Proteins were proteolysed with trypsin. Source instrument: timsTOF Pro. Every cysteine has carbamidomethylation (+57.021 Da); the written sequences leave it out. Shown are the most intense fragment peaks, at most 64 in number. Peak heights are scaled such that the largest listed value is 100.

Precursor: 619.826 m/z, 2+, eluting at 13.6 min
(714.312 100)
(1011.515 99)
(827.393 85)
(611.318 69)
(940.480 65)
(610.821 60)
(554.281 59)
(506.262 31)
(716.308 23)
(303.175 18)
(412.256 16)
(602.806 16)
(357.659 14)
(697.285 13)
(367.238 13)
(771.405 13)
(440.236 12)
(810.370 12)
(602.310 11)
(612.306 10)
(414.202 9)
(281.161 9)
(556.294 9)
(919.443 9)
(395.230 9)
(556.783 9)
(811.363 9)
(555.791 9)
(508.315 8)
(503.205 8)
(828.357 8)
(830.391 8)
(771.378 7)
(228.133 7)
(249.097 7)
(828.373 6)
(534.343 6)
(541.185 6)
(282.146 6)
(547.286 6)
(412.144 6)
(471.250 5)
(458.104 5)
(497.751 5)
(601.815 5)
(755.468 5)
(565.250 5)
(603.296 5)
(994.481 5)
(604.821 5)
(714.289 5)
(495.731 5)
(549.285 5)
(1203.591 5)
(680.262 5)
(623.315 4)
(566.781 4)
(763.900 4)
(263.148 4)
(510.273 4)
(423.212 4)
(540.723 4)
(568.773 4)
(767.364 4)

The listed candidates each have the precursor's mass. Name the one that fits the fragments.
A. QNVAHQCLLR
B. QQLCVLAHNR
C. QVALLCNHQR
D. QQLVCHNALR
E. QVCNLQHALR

Answer: C
Matched ions (b and y): 1 for A, 1 for B, 13 for C, 1 for D and 4 for E.

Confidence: very high
Marked peaks: 714.312 is y5, 1011.515 is y8, 827.393 is y6, 611.318 is parent-17(2+), 940.480 is y7, 610.821 is parent-18(2+), 554.281 is y4, 506.262 is y8(2+), 303.175 is y2, 412.256 is b4, 357.659 is y5(2+), 697.285 is y5-17, 440.236 is y3, 810.370 is y6-17, 414.202 is y6(2+), 281.161 is b3-18, 556.294 is y9(2+) 13C, 919.443 is b8-17, 395.230 is b4-17, 555.791 is y9(2+), 508.315 is b5-17, 228.133 is b2, 282.146 is b3-17, 547.286 is y9-17(2+), 497.751 is y8-17(2+), 994.481 is y8-17, 423.212 is y3-17